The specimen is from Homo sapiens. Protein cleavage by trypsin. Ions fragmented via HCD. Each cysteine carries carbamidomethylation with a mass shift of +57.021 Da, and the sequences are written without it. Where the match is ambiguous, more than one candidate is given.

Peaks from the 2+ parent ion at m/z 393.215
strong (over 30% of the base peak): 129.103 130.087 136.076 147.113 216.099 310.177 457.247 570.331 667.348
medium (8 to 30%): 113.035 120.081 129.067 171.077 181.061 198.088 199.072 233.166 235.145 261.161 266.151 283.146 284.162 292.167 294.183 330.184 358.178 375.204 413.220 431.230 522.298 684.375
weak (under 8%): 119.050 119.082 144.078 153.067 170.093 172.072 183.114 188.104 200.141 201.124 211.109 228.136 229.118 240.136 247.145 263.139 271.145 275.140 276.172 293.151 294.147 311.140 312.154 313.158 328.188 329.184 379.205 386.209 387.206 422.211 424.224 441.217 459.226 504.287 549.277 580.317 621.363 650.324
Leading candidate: TNLFYK
Match probability: 99%
Elemental formula: C38H56N8O10; Calculated mass: 784.4119 Da; Matched intensity: 73%; Protein match: Long-chain fatty acid transport protein 6 (SLC27A6, Q9Y2P4); Residues: 383-388; Taxon: Homo sapiens; Measured neutral mass: 784.415 Da
Labelled peaks: immonium F (120.081); y1-H2O+ (129.103); y1-NH3+ (130.087); immonium Y (136.076); y1+ (147.113); a2+ (188.104); b2-H2O+ (198.088); b2-NH3+ (199.072); NL-CO internal (200.141); b2+ (216.099); NL internal (228.136); LF-CO internal (233.166); LF internal (261.161); FY-CO internal (283.146); y2-H2O+ (292.167); y2-NH3+ (293.151); y2+ (310.177); FY internal (311.140); b3-NH3+ (312.154); b3+ (329.184); NLF internal (375.204); LFY internal (424.224); y3+ (457.247); b4-NH3+ (459.226); y4+ (570.331); y5-NH3+ (667.348); y5+ (684.375)